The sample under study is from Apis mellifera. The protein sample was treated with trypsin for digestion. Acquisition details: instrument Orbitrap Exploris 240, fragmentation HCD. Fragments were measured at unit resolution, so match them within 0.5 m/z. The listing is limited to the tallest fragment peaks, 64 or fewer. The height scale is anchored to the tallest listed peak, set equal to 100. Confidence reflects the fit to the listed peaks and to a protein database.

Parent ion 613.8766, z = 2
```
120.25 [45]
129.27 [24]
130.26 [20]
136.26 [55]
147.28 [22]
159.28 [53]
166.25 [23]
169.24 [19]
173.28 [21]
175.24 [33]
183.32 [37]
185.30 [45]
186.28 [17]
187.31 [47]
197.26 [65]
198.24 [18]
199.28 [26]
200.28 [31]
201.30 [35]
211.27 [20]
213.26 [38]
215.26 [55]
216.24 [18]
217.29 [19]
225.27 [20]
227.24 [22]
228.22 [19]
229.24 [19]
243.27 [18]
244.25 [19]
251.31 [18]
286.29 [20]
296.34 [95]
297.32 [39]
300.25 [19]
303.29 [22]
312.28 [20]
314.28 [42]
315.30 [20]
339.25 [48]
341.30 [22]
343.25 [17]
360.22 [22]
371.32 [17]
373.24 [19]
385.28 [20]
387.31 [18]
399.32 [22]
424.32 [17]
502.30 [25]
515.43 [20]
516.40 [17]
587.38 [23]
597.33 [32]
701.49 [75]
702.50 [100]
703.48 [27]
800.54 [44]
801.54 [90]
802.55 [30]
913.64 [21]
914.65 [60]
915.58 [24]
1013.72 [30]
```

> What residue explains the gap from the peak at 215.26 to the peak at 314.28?
Observed difference: 99.02. Matching residue: valine (V). Residue mass: 99.07.

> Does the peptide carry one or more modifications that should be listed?
Nope.

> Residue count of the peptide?
Residue count: 12.

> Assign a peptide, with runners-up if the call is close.
  LTVLVGELVGAR 99%

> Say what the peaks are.
y1 (175.24), a2 (187.31), b2-H2O (197.26), b2 (215.26), a3 (286.29), b3-H2O (296.34), y3 (303.29), b3 (314.28), y4-NH3 (385.28), a4 (399.32), y5 (515.43), y7 (701.49), y8 (800.54), y9 (913.64)

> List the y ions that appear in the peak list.
y1, y3, y5, y7, y8 and y9.

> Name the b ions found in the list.
b2 and b3.

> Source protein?
Nucleolar protein 58 (413935, A0A7M7GVE0), residues 286 to 297.